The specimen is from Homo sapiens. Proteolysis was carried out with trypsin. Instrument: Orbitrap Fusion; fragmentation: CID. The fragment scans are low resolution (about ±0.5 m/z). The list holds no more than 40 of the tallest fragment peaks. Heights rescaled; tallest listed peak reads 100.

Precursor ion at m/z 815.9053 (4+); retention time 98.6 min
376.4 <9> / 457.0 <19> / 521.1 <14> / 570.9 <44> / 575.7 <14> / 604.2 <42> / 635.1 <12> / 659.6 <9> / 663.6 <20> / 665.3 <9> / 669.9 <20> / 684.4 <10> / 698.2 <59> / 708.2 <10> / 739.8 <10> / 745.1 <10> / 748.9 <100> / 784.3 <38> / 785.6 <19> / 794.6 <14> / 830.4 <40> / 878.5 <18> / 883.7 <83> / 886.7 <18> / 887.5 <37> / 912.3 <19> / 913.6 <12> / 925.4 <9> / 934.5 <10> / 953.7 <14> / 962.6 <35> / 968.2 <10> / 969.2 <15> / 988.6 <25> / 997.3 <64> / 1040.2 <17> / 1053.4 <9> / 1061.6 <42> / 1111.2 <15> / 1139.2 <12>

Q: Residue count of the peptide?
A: Number of residues: 22.

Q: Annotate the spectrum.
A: y1 at 376.4, y7 2+ at 604.2, y9 2+ at 698.2, y11 2+ at 830.4, y14 2+ at 997.3, y14 3+ at 665.3, y15 2+ at 1061.6, y15 3+ at 708.2, y16 2+ at 1111.2, b3 at 684.4, b5 at 912.3, b12 2+ at 883.7, b14 2+ at 962.6, b14-H2O 2+ at 953.7

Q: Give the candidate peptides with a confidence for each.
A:
#1 (tmt)-FM(ox)C(cam)EVQVEGYNYTGMGNSTNK(tmt)K(tmt) 99%

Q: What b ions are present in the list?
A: b3, b5, b12 and b14.

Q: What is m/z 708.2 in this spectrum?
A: The peak at m/z 708.2 comes from y15 3+, that is, the last 15 residues (EGYNYTGMGNSTNKK), charge 3+.

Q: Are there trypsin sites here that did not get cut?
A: Missed after K21; count 1.

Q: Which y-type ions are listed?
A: y1, y7, y9, y11, y14, y15 and y16.